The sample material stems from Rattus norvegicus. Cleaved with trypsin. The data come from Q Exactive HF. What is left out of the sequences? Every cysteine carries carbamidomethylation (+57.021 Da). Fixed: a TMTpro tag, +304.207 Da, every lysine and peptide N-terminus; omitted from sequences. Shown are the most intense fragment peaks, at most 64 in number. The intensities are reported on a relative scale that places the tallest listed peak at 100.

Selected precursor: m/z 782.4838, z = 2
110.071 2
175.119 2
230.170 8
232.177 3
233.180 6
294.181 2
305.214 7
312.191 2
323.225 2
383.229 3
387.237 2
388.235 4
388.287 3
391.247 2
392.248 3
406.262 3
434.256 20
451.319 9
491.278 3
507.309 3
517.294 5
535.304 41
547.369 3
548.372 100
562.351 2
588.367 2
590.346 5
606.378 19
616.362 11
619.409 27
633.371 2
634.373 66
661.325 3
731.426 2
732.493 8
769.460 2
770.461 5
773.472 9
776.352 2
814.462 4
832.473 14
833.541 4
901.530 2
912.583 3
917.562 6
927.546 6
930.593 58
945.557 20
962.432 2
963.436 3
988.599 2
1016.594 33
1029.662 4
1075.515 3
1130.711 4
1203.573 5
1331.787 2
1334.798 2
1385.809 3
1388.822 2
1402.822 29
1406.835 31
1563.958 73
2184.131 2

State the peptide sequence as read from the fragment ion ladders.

The precursor m/z of 782.4838 at charge 2+ translates to a neutral mass of 1562.953 Da.

For the y series, read from the C-terminus and start from water plus a proton (19.018):
y1 451.319: +432.301 = K(+304.21)
y2 548.372: +97.053 = P
y3 619.409: +71.037 = A
y4 732.493: +113.084 = L/I
y5 833.541: +101.048 = T
y6 930.593: +97.052 = P
y7 1029.662: +99.069 = V
y8 1130.711: +101.049 = T
From the final y ion to the whole peptide (MH+): 433.25 = E with the terminal +304.21

b ions: N-terminus first, starting mass one proton (1.007):
b1 434.256: +433.249 = E with the terminal +304.21
b2 535.304: +101.048 = T
b3 634.373: +99.069 = V
b4 731.426: +97.053 = P
b5 832.473: +101.047 = T
b6 945.557: +113.084 = L/I
b7 1016.594: +71.037 = A
Spacing between the final b ion and MH+ minus water: 529.36 = a gap that fits K(+304.21) + P (order open)

Match: ETVPTLAPK, calculated mass 1562.953 Da. The steps do not tell L from I, so the letters chosen there are not shown by the ladders.

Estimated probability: 0.99
Fragment matches:
- 294.181: int PTL-H2O
- 305.214: whole tag
- 312.191: int PTL
- 383.229: int PTLA
- 406.262: a1
- 434.256: b1
- 451.319: y1
- 507.309: a2
- 517.294: b2-H2O
- 535.304: b2
- 548.372: y2
- 606.378: a3
- 616.362: b3-H2O
- 619.409: y3
- 634.373: b3
- 731.426: b4
- 732.493: y4
- 773.472: precursor-H2O²⁺
- 814.462: b5-H2O
- 832.473: b5
- 833.541: y5
- 912.583: y6-H2O
- 917.562: a6
- 927.546: b6-H2O
- 930.593: y6
- 945.557: b6
- 988.599: a7
- 1016.594: b7
- 1029.662: y7
- 1130.711: y8
- 1563.958: precursor